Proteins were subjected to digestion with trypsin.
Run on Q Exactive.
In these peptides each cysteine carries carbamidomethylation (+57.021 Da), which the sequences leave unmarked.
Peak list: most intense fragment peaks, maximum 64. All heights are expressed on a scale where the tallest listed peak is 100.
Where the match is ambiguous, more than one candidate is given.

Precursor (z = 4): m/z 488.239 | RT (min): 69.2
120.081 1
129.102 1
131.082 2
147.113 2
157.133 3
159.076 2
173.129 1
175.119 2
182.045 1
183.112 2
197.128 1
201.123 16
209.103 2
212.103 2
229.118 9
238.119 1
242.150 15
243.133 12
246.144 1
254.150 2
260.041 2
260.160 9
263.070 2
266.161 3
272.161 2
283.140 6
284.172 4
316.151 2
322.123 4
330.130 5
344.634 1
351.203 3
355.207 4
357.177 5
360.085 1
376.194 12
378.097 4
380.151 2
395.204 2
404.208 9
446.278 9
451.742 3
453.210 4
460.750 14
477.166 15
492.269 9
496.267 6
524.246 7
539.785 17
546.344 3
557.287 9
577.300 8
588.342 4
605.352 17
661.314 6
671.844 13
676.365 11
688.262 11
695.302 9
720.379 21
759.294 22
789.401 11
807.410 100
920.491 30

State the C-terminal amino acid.
Lysine, i.e. K.

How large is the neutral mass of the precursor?
1948.927 Da [(m/z − 1.00728) × 4].

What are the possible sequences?
VDDM[Oxidation]PNALSALSDLHAHK (confidence 0.90); or VDDMP[Oxidation]NALSALSDLHAHK (confidence 0.05)
Same sequence; the site is what is uncertain.

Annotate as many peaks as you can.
[(129.102, "y(1)-H2O"), (131.082, "int. SA-CO"), (147.113, "y(1)"), (159.076, "int. SA"), (173.129, "int. LS-CO"), (183.112, "int. LS-H2O"), (201.123, "int. LS"), (209.103, "int. HA"), (212.103, "int. PN"), (229.118, "int. DL"), (254.150, "int. ALS-H2O"), (263.070, "int. DM[Oxidation]"), (266.161, "y(2)-H2O"), (272.161, "int. ALS"), (283.140, "int. PNA"), (284.172, "y(2)"), (316.151, "int. LSD"), (330.130, "b(3)"), (355.207, "y(3)"), (378.097, "int. DDM[Oxidation]"), (395.204, "y(7)-H2O++"), (404.208, "y(7)++"), (451.742, "y(8)-H2O++"), (453.210, "int. SDLH"), (460.750, "y(8)++"), (477.166, "b(4)"), (492.269, "y(4)"), (496.267, "y(9)++"), (539.785, "y(10)++"), (605.352, "y(5)"), (688.262, "b(6)"), (695.302, "b(7)-CH4SO"), (720.379, "y(6)"), (759.294, "b(7)"), (789.401, "y(7)-H2O"), (807.410, "y(7)"), (920.491, "y(8)")]

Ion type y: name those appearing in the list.
y1, y2, y3, y4, y5, y6, y7, y8, y9 and y10.